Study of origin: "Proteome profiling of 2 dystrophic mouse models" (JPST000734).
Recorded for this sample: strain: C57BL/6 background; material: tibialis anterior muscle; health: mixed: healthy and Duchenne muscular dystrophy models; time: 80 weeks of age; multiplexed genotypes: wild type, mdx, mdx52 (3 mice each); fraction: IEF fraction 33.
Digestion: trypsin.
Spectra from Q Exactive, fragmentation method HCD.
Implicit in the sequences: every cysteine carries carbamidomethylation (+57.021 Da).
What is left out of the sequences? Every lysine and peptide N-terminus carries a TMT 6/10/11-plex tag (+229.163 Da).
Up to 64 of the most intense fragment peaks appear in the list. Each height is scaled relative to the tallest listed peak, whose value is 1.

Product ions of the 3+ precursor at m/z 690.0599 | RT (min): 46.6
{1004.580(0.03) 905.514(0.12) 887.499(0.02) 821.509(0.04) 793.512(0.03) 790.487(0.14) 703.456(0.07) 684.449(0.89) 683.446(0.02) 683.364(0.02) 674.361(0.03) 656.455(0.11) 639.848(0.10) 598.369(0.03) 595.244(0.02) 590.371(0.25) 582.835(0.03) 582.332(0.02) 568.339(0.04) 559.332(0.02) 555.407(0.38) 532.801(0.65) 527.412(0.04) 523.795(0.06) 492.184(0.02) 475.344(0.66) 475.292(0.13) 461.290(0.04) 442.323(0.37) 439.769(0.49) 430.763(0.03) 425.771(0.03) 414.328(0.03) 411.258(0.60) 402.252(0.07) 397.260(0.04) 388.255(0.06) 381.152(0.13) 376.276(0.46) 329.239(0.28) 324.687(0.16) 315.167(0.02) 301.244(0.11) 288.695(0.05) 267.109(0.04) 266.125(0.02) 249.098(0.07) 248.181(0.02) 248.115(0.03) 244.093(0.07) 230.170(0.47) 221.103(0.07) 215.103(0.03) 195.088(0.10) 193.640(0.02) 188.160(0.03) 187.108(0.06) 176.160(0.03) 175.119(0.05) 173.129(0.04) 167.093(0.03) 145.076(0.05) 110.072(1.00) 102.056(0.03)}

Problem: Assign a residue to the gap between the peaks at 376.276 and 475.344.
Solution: Delta = 99.068; match: valine (V) (residue mass 99.068).

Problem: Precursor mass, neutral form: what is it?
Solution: (m/z − 1.00728) × 3 = 2067.158 Da.

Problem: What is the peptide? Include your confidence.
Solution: VLLEHGADVDSLDVK
Match confidence: 0.99

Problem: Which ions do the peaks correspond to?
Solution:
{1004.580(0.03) [y7] 905.514(0.12) [y6] 887.499(0.02) [y6-H2O] 821.509(0.04) [b5] 793.512(0.03) [a5] 790.487(0.14) [y5] 703.456(0.07) [y4] 684.449(0.89) [b4] 683.446(0.02) [?] 683.364(0.02) [b11 2+] 674.361(0.03) [b11-H2O 2+] 656.455(0.11) [a4] 639.848(0.10) [b10 2+] 598.369(0.03) [?] 595.244(0.02) [?] 590.371(0.25) [y3] 582.835(0.03) [b9 2+ isotope] 582.332(0.02) [b9 2+] 568.339(0.04) [?] 559.332(0.02) [?] 555.407(0.38) [b3] 532.801(0.65) [b8 2+] 527.412(0.04) [a3] 523.795(0.06) [b8-H2O 2+] 492.184(0.02) [?] 475.344(0.66) [y2] 475.292(0.13) [b7 2+] 461.290(0.04) [?] 442.323(0.37) [b2] 439.769(0.49) [b6 2+] 430.763(0.03) [b6-H2O 2+] 425.771(0.03) [?] 414.328(0.03) [a2] 411.258(0.60) [b5 2+] 402.252(0.07) [b5-H2O 2+] 397.260(0.04) [?] 388.255(0.06) [?] 381.152(0.13) [internal HGAD] 376.276(0.46) [y1] 329.239(0.28) [b1] 324.687(0.16) [?] 315.167(0.02) [?] 301.244(0.11) [a1] 288.695(0.05) [?] 267.109(0.04) [internal EH] 266.125(0.02) [internal HGA] 249.098(0.07) [internal EH-H2O] 248.181(0.02) [?] 248.115(0.03) [?] 244.093(0.07) [internal GAD] 230.170(0.47) [intact tag] 221.103(0.07) [?] 215.103(0.03) [internal DV] 195.088(0.10) [internal HG] 193.640(0.02) [?] 188.160(0.03) [?] 187.108(0.06) [internal DV-CO] 176.160(0.03) [?] 175.119(0.05) [?] 173.129(0.04) [?] 167.093(0.03) [internal HG-CO] 145.076(0.05) [?] 110.072(1.00) [H immonium] 102.056(0.03) [E immonium]}

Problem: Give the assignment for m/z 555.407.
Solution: m/z 555.407 corresponds to b3, i.e. the first 3 residues (VLL), charge 1+.